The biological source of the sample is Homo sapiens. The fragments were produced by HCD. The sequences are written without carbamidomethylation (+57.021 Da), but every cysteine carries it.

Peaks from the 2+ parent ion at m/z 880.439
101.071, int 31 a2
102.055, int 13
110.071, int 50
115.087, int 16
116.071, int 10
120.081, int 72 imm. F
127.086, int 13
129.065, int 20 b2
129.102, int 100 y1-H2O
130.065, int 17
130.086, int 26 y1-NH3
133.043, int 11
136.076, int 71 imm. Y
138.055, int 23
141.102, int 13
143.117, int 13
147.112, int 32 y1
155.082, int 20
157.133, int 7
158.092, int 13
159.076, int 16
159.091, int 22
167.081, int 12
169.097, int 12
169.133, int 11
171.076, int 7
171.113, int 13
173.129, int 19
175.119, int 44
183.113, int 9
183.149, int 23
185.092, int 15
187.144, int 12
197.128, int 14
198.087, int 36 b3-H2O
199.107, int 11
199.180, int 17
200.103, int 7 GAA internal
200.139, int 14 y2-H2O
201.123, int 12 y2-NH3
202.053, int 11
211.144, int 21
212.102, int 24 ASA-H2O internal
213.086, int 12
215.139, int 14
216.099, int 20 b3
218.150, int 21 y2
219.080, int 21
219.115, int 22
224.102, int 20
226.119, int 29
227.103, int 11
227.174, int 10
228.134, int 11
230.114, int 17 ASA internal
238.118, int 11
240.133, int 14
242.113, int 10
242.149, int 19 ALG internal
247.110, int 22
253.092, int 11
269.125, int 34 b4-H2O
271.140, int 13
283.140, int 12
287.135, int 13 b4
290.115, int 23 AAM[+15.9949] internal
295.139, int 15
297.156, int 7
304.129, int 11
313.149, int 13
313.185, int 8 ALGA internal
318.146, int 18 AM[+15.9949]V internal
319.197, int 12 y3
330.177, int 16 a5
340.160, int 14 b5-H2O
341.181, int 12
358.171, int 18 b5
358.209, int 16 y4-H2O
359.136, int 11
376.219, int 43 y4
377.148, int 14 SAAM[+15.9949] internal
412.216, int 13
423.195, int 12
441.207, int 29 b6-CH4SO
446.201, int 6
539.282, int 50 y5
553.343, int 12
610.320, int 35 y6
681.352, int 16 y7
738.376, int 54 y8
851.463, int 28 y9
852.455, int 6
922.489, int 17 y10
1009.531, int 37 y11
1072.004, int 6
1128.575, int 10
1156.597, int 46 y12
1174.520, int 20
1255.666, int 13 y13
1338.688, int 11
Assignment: GASAAM[+15.9949]VFSALGAAYGTAK
Estimated probability: 99%
PTMs: oxidation on M6
Formula: C77H122N20O25S
Monoisotopic mass: 1758.8611 Da
Precursor neutral mass: 1758.863 Da
Residues whose order the peaks leave open: G1-A2